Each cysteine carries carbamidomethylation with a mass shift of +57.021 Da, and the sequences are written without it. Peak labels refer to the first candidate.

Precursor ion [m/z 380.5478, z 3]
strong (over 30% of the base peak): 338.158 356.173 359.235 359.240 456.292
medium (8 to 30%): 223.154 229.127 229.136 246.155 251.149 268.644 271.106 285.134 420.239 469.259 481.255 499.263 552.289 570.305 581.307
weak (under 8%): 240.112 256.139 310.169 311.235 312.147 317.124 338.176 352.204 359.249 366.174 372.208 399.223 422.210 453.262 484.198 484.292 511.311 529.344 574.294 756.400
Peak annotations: 246.155 is y(2), 359.240 is y(3), 456.292 is y(4), 356.173 is b(3), 469.259 is b(4), 570.305 is b(5), 229.127 is y(2)-NH3, 338.158 is b(3)-H2O, 552.289 is b(5)-H2O, 223.154 is int(HL-CO), 251.149 is int(HL), 285.134 is int(FH)
Candidate: AFHLTNPIAR, near certain
Modified residues: none
Calculated monoisotopic mass: 1138.6247 Da
Intensity explained: 62%
Cleavages seen: 6 of 9
From protein: NADH-quinone oxidoreductase (nuoG, A0A0H3C8S6)
Position in protein: 656-665
Taxon: Caulobacter vibrioides
Observed mass: 1138.622 Da
Residues whose order the peaks leave open: A1-H3, A9-R10

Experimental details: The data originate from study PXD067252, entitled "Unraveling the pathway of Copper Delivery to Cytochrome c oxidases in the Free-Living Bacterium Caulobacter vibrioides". The sample was prepared from Caulobacter vibrioides NA1000. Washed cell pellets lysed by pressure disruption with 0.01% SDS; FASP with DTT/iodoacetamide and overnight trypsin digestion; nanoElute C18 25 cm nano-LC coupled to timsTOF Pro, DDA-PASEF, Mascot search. Sample conditions: strain: NA1000; material: whole cells. Peptides were produced with trypsin as the protease. Data were collected on timsTOF Pro.